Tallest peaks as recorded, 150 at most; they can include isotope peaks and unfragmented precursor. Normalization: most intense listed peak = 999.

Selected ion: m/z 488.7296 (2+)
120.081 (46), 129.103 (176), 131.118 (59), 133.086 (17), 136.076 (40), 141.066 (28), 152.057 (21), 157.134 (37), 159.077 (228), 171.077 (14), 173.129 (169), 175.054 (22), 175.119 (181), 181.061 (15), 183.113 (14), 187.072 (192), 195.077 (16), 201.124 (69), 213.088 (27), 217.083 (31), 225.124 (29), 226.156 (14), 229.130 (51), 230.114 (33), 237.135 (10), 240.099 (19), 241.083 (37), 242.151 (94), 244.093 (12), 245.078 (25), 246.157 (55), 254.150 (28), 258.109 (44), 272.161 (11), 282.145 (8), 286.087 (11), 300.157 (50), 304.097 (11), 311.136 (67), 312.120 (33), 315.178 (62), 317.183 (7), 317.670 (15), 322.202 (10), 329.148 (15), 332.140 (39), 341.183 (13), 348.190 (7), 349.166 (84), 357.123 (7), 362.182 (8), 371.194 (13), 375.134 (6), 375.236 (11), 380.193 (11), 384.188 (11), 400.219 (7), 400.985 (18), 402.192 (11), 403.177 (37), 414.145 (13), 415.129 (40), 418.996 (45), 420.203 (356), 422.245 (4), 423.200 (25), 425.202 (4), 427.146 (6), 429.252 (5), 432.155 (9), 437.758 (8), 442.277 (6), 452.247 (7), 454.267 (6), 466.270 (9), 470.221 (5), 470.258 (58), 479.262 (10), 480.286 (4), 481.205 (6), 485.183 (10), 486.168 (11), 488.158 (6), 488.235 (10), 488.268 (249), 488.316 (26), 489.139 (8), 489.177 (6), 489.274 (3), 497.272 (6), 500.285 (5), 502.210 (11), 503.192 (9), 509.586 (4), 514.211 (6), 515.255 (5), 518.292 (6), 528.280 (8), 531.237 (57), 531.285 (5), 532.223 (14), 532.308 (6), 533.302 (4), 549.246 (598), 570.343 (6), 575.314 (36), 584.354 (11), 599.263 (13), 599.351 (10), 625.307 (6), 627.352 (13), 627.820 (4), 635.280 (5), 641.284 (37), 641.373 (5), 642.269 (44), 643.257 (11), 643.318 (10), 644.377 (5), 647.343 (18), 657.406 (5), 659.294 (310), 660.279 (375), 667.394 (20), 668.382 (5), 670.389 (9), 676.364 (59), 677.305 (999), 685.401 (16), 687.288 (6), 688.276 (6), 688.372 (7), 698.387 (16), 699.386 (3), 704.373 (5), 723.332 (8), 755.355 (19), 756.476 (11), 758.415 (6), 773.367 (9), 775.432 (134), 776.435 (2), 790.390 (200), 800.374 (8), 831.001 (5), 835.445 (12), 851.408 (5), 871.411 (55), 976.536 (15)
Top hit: DAIQEACAR
Confidence in the match: high, 99%
Modifications: none
Molecular formula: C38H65N13O15S
Monoisotopic mass: 975.4444 Da
Share of listed intensity explained: 63%
Cleavages seen: 7 of 8
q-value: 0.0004
Neutral mass: 975.445 Da
Peaks accounted for:
  159.077 a2
  175.054 int(AC)
  175.119 y1
  187.072 b2
  229.130 y2-NH3
  230.114 int(QE-CO)
  240.099 int(QE-H2O)
  242.151 int(IQ)
  246.157 y2
  258.109 int(QE)
  272.161 a3
  282.145 b3-H2O
  286.087 int(EAC-H2O)
  300.157 b3
  304.097 int(EAC)
  311.136 int(QEA-H2O)
  329.148 int(QEA)
  332.140 y3-NH3
  349.166 y3
  371.194 int(IQE)
  375.134 int(EACA)
  402.192 y4-H2O
  403.177 y4-NH3
  420.203 y4
  432.155 int(QEAC)
  531.237 y5-H2O
  532.223 y5-NH3
  549.246 y5
  659.294 y6-H2O
  660.279 y6-NH3
  677.305 y6
  773.367 y7-NH3
  790.390 y7

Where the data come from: Sample from Homo sapiens. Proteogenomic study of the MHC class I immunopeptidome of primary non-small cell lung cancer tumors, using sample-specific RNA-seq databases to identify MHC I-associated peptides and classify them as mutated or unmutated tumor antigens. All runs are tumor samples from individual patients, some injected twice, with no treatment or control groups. Sample conditions: material: lung tumor tissue; clinical group: non-small cell lung carcinoma; extract: MHC class I immunoprecipitation (W6/32), eluted peptides. Sample preparation did not include digestion with a protease. MS/MS acquired on orbitrap.